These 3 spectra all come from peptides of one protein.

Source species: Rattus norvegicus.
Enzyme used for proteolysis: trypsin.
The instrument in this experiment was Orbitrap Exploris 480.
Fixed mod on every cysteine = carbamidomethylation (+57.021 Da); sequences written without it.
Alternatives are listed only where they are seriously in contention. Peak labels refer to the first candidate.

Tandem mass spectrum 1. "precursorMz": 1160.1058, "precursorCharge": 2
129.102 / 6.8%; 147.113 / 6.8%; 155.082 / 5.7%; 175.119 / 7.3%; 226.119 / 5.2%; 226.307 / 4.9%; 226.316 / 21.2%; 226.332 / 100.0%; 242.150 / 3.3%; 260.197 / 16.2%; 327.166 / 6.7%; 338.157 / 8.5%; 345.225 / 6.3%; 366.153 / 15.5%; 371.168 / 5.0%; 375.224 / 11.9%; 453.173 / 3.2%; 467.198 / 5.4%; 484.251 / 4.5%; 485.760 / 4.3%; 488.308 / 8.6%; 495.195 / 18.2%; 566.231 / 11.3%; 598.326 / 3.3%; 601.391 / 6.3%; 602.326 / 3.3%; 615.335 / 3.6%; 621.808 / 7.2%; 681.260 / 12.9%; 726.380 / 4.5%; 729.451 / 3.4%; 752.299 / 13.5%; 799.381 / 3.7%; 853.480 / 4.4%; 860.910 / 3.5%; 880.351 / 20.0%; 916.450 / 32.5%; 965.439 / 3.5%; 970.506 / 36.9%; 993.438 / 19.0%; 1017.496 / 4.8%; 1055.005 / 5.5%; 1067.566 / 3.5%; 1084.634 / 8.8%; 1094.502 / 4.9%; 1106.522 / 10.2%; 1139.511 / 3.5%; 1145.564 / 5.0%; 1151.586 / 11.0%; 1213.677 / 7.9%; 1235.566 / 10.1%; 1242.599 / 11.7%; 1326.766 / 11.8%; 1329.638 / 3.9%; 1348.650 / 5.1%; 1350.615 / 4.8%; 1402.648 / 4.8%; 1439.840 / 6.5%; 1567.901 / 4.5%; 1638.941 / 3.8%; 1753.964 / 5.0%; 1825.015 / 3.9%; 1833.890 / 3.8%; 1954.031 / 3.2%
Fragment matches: 129.102 (y1-H2O+), 147.113 (y1+), 242.150 (int QI), 260.197 (y2+), 338.157 (a4+), 366.153 (b4+), 371.168 (int NQQ), 375.224 (y3+), 453.173 (int HEAD), 467.198 (a5+), 484.251 (int LNQQ), 488.308 (y4+), 495.195 (b5+), 566.231 (b6+), 601.391 (y5+), 681.260 (b7+), 729.451 (y6+), 752.299 (b8+), 880.351 (b9+), 916.450 (b17++), 965.439 (a10+), 993.438 (b10+), 1084.634 (y9+), 1106.522 (b11+), 1151.586 (p-NH3++), 1213.677 (y10+), 1235.566 (b12+), 1326.766 (y11+), 1348.650 (b13+), 1439.840 (y12+), 1567.901 (y13+), 1638.941 (y14+), 1753.964 (y15+), 1825.015 (y16+)
Best candidate: NGGHEADAQILELNQQLLDLK
Match confidence: almost certain, 99%
Also possible: n/a

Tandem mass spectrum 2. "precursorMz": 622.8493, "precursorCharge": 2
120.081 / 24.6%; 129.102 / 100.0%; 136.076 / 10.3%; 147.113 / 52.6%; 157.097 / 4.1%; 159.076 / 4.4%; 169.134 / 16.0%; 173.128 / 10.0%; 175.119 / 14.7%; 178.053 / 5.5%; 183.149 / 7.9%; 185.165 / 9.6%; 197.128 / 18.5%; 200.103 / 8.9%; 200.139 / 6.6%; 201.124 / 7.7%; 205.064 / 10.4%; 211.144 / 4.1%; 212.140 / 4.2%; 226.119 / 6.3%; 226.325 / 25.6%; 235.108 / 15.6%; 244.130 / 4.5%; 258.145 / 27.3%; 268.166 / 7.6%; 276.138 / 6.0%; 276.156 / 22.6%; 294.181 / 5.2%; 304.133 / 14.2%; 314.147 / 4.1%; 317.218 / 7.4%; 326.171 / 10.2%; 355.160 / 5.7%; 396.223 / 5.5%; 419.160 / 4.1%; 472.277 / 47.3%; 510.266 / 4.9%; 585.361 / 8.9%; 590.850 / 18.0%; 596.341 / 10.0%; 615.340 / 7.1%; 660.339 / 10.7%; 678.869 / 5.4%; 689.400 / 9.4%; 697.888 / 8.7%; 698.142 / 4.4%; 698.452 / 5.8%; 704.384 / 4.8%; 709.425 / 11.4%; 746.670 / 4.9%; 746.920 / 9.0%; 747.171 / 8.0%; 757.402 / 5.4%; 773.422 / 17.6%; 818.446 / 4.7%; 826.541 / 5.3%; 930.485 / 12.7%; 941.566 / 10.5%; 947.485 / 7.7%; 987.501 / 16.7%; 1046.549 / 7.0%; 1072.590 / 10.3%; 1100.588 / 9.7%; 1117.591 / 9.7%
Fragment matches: 129.102 (y1-H2O+), 147.113 (y1+), 205.064 (b2+), 258.145 (y2-H2O+), 276.138 (a3+), 276.156 (y2+), 304.133 (b3+), 326.171 (int PVE), 355.160 (b4-CH4SO+), 419.160 (b4+), 472.277 (y4+), 585.361 (y5+), 590.850 (p-CH4SO++), 596.341 (b6-CH4SO+), 660.339 (b6+), 698.452 (y6+), 709.425 (b7-CH4SO+), 773.422 (b7+), 826.541 (y7+), 941.566 (y8+)
Best candidate: M[+15.9949]GVDKIIPVEK
Match confidence: almost certain, 99%
Also possible: n/a

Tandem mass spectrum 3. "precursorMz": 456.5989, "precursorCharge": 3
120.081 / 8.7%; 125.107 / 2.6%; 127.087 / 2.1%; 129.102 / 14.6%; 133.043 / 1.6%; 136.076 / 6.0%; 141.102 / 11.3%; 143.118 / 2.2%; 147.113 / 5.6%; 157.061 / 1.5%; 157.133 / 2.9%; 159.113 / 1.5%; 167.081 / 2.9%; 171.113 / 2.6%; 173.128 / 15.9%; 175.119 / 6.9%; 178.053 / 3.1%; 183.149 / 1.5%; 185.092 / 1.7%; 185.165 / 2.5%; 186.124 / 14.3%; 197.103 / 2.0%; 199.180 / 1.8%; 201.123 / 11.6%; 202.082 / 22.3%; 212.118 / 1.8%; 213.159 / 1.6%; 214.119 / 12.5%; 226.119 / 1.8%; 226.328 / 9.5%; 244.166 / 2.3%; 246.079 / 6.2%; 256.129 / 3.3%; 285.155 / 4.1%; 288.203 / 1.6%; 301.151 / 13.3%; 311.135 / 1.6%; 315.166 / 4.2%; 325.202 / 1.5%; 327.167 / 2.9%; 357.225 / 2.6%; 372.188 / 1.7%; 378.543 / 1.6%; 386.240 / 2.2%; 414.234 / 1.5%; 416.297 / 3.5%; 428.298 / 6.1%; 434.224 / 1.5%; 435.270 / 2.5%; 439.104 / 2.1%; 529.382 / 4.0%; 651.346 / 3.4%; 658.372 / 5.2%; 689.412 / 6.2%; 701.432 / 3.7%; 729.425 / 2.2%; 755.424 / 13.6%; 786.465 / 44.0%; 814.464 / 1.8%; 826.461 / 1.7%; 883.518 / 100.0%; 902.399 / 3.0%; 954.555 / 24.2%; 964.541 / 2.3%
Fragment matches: 129.102 (y1-H2O+), 133.043 (Imm-C(cam)), 143.118 (int VA-CO), 147.113 (y1+), 171.113 (int VA), 173.128 (a2+), 186.124 (int NV-CO), 201.123 (b2+), 202.082 (int SN), 214.119 (int NV), 285.155 (int NVA), 301.151 (int SNV), 315.166 (b3+), 372.188 (int SNVA), 386.240 (a4+), 414.234 (b4+), 416.297 (y3+), 529.382 (y4+), 689.412 (y5+), 786.465 (y6+), 883.518 (y7+), 954.555 (y8+)
Best candidate: LSNVAPPCILRK
Match confidence: almost certain, 99%
Also possible: n/a

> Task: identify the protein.
Microtubule-associated protein RP/EB family member 3 (Mapre3, Q5XIT1).

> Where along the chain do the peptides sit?
MGVDKIIPVEK (85-95), LSNVAPPCILRK (175-186), NGGHEADAQILELNQQLLDLK (193-213).

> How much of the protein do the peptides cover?
44 out of 281 residues (16%).